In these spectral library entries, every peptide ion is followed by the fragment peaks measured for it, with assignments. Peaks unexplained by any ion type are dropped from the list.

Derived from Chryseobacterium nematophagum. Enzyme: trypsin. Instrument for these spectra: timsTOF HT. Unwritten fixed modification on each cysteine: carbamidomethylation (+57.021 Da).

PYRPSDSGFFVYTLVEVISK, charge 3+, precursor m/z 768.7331
347.230 3 y3
417.225 2 b3
446.295 8 y4
566.837 2 y10-H2O++
567.337 3 y10-H2O++ isotope
568.761 2 b10-H2O++
575.340 16 y5
674.407 53 y6
716.336 5 b6
762.735 7 precursor-H2O+++
787.492 38 y7
803.361 4 b7
860.390 19 b8
888.538 67 y8
979.460 10 a9
979.492 2 b17++
989.447 3 b9-H2O
1007.457 54 b9
1033.590 5 y9-H2O
1051.603 75 y9
1126.535 13 a10
1150.671 14 y10
1154.529 100 b10
1235.583 3 b11-H2O
1253.595 97 b11
1297.737 6 y11
1388.666 9 a12
1398.655 2 b12-H2O
1416.658 36 b12
1489.714 3 a13
1499.697 22 b13-H2O
1517.707 20 b13
1612.782 18 b14-H2O
1630.791 9 b14
1729.859 7 b15
1887.962 2 y17
1957.969 5 b17
2071.056 5 b18
2158.088 4 b19
2304.191 26 precursor
Chance of being right: 99%